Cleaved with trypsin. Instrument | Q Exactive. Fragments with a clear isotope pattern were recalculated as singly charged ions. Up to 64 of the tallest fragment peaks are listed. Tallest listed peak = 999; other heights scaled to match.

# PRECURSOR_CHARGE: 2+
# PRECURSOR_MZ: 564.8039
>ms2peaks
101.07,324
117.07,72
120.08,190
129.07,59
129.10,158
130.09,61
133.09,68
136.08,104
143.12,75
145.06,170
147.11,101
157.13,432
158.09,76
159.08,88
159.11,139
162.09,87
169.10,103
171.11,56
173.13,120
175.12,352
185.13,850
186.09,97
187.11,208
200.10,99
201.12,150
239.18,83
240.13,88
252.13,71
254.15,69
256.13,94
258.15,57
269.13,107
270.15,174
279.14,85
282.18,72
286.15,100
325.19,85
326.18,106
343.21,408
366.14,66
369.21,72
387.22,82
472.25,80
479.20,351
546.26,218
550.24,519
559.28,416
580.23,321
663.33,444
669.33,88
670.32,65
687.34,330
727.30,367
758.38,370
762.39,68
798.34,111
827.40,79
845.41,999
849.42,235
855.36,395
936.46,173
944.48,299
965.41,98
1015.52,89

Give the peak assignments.
101.07 is immonium Q | 143.12 is int(AV-CO) | 157.13 is a2 | 158.09 is y1-NH3 | 159.08 is int(SA) | 159.11 is int(VS-CO) | 169.10 is int(PA) | 171.11 is int(AV) | 175.12 is y1 | 185.13 is b2 | 187.11 is int(VS) | 200.10 is int(AQ) | 240.13 is int(AVS-H2O) | 258.15 is int(AVS) | 326.18 is y3-NH3 | 343.21 is y3 | 472.25 is y4 | 559.28 is y5 | 669.33 is y6-H2O | 670.32 is y6-NH3 | 687.34 is y6 | 758.38 is y7 | 827.40 is y8-H2O | 845.41 is y8 | 944.48 is y9 | 1015.52 is y10

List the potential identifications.
LAVSAQSEPAR (confidence 99%)

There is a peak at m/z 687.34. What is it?
The ion at m/z 687.34 is y6, corresponding to the last 6 residues (QSEPAR), charge 1+.

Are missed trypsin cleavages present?
No, none.

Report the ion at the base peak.
mz=845.41; ion=y8; description=the last 8 residues (SAQSEPAR), charge 1+